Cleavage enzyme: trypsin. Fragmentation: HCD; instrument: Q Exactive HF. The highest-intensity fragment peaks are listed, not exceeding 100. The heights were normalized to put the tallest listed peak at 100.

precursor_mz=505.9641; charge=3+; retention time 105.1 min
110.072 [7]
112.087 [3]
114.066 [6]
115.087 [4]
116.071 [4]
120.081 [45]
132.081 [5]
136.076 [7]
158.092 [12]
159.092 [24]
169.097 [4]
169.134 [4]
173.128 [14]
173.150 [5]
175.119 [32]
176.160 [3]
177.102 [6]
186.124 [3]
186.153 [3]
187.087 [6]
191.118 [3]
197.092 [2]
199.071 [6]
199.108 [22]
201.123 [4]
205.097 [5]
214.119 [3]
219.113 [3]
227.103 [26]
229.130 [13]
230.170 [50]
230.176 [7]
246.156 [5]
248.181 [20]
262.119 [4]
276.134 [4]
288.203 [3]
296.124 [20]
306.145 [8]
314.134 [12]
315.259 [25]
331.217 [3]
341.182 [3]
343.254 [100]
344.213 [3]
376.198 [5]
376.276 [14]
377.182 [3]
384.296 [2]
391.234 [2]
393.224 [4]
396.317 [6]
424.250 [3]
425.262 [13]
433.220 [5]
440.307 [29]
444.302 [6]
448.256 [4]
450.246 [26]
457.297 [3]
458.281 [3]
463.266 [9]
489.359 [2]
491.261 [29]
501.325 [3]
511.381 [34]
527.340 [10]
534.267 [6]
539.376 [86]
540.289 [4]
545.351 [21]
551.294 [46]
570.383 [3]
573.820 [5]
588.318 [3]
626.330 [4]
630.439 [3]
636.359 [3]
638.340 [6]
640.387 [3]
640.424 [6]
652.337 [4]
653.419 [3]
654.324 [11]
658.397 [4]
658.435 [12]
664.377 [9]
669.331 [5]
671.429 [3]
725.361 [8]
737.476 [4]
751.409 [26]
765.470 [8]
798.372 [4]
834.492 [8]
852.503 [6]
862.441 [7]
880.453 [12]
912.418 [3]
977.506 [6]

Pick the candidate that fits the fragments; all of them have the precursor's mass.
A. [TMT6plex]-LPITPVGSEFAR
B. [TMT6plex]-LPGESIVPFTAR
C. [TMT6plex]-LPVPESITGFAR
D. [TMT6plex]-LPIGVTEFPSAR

Option C: [TMT6plex]-LPVPESITGFAR. Matches (b and y ions) = 6 for A, 4 for B, 14 for C and 4 for D.

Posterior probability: 0.99
Fragment ions: 175.119: y1; 246.156: y2; 393.224: y3; 450.246: y4; 551.294: y5; 664.377: y6; 751.409: y7; 880.453: y8; 977.506: y9; 343.254: b1; 440.307: b2; 539.376: b3; 765.470: b5; 852.503: b6; 158.092: y1-17; 229.130: y2-17; 376.198: y3-17; 433.220: y4-17; 534.267: y5-17; 862.441: y8-18; 834.492: b6-18; 315.259: a1; 511.381: a3; 737.476: a5; 173.128: int. SI-28; 177.102: int. GF-28; 191.118: int. FA-28; 199.108: int. PE-28; 201.123: int. SI; 205.097: int. GF; 219.113: int. FA; 227.103: int. PE; 276.134: int. GFA; 296.124: int. PES-18; 306.145: int. TGF; 314.134: int. PES; 377.182: int. TGFA; 112.087: Imm-R-17; 120.081: Imm-F; 230.170: intact tag